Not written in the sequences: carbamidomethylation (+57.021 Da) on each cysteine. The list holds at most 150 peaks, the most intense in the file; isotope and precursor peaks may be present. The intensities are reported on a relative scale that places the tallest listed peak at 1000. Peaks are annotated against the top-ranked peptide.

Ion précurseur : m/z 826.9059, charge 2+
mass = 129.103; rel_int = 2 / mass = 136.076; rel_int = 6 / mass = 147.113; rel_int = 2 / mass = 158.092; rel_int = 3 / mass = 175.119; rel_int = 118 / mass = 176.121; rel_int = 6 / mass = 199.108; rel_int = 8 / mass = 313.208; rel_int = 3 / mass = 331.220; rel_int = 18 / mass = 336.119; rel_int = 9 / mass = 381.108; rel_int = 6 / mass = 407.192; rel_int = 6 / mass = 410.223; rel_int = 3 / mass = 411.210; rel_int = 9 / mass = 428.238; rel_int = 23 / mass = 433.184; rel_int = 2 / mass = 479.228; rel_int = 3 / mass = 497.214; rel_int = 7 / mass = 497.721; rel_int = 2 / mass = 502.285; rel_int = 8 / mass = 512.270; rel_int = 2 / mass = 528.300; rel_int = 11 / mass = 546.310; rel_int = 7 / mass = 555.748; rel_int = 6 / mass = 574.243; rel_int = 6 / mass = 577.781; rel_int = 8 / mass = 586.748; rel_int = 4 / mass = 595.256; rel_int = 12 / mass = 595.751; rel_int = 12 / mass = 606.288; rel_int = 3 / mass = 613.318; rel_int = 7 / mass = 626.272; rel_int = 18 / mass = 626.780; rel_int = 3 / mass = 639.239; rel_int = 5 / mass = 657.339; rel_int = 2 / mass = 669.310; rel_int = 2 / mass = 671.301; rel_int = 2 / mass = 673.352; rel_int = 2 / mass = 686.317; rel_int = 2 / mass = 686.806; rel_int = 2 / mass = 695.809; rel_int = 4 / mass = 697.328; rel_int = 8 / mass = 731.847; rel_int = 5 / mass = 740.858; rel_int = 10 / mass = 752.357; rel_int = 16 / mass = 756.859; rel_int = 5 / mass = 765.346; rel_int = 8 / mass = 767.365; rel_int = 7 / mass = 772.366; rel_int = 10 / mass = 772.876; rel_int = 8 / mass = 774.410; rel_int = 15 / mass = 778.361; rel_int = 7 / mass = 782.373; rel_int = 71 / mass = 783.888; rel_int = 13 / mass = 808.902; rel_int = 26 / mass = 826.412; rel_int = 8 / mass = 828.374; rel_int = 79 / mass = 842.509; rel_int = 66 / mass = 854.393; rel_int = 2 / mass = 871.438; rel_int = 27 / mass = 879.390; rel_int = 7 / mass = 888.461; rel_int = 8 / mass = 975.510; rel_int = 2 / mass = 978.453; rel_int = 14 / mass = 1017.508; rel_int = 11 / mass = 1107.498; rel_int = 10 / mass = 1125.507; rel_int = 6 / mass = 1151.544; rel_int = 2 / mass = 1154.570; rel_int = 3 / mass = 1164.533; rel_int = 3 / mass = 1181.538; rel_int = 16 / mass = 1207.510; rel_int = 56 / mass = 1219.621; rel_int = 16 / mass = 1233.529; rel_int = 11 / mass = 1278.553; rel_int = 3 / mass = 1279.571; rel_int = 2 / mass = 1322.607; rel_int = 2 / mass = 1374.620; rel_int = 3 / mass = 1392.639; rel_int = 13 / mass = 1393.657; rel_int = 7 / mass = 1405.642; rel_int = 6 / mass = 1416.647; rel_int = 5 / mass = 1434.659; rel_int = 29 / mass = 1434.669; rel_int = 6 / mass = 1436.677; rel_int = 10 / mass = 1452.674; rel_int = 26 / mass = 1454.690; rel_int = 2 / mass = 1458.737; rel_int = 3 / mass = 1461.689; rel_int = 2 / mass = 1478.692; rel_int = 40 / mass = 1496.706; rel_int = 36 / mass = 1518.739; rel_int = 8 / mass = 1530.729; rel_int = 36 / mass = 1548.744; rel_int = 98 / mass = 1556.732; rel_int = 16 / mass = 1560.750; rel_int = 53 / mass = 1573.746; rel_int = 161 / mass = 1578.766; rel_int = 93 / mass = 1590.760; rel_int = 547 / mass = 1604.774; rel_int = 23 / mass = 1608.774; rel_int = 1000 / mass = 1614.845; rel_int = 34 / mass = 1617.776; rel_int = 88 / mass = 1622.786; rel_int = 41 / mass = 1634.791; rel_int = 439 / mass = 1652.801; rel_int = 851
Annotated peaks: 158.09 is y(1)-NH3, 175.12 is y(1), 176.12 is y(1) M+1, 313.21 is y(2)-H2O, 331.22 is y(2), 428.24 is y(3)-NH3, 528.30 is y(4)-H2O, 546.31 is y(4), 626.27 is y(10)-NH3++, 657.34 is y(5)-H2O, 765.35 is b(7), 871.44 is y(7)-NH3, 879.39 is b(8), 888.46 is y(7), 978.45 is b(9), 1107.50 is b(10), 1478.69 is b(13), 1652.80 is p
Peptide matches:
- LASINVENVETNRR with a calcium ion in place of two protons (+37.947 Da) (unlocalised): 40%
Measured neutral mass: 1651.797 Da

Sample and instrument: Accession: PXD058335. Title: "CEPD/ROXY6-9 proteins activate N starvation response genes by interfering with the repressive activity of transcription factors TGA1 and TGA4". Species: Arabidopsis thaliana. Sample conditions: strain: Col-0; material: root; treatment: biotin 150 µM, 1 h; extract: streptavidin pull-down of biotinylated proteins. Proteolytic enzyme: trypsin. Spectra from Q Exactive HF. Peaks come from MaxQuant's processed lists, in which most multiply charged fragments are given as 1+.